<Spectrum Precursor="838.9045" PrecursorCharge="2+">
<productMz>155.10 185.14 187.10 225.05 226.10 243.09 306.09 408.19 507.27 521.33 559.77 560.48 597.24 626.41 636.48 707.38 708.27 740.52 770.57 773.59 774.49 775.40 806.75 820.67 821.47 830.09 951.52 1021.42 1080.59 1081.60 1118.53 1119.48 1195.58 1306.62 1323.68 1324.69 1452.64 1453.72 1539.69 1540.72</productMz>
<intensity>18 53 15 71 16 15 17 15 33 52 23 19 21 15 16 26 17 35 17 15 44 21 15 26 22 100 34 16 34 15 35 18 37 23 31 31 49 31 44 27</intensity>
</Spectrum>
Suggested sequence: HSEQDELMADISK(+8)R(+10) (confidence 99%)
PTMs: a heavy SILAC label on K13 and a heavy SILAC label on R14
Calculated monoisotopic mass: 1675.7955 Da
Error: -0.6 ppm
Share of listed intensity explained: 64%
Backbone bonds with an ion: 11 of 13
From protein: Melanoma inhibitory activity protein 2 (MIA2, Q96PC5)
Position in protein: 767-780
Species: Homo sapiens
Observed mass: 1675.794 Da
Order taken from the database: L7-M8, S12-K13
Peak assignments:
830.09: parent-H2O^2+
225.05: b2
185.14: y1
521.33: y4
1452.64: y12
1539.69: y13
1195.58: y10
1080.59: y9
951.52: y8
1324.69: y11 isotope
1453.72: y12 isotope
1323.68: y11
1540.72: y13 isotope
707.38: y6
1306.62: y11-NH3
597.24: b5
770.57: y13^2+
636.48: y5
1081.60: y9 isotope
626.41: b11-H2O^2+
408.19: y3

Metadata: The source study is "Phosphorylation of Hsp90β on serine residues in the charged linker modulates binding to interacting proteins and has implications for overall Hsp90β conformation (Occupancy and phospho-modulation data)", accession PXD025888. Species of origin: Homo sapiens. The measurements were made on Orbitrap Fusion. Low-resolution MS/MS; allow 0.5 m/z on fragment masses.